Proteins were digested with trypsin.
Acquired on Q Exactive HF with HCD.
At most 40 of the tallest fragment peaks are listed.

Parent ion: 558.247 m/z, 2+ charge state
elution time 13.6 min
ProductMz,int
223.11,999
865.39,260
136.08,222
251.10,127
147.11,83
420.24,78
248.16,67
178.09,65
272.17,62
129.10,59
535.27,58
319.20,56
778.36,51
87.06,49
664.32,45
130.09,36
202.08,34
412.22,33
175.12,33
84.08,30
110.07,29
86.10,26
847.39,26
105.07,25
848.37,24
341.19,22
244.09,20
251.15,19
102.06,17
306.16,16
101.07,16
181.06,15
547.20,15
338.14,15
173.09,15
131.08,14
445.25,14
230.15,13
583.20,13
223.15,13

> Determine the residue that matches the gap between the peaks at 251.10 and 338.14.
The residue mass of serine (S) is 87.03, which matches the gap of 87.04.

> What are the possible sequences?
#1 SYSNEDTATK (99%)

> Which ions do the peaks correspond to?
imm. K-NH3: 84.08
imm. N: 87.06
imm. E: 102.06
y1-H2O: 129.10
y1-NH3: 130.09
imm. Y: 136.08
y1: 147.11
internal-TA: 173.09
internal-SN: 202.08
a2: 223.11
y2-H2O: 230.15
internal-NE: 244.09
y2: 248.16
b2: 251.10
y3: 319.20
b3: 338.14
y4: 420.24
y5: 535.27
y6: 664.32
y7: 778.36
y8-H2O: 847.39
y8-NH3: 848.37
y8: 865.39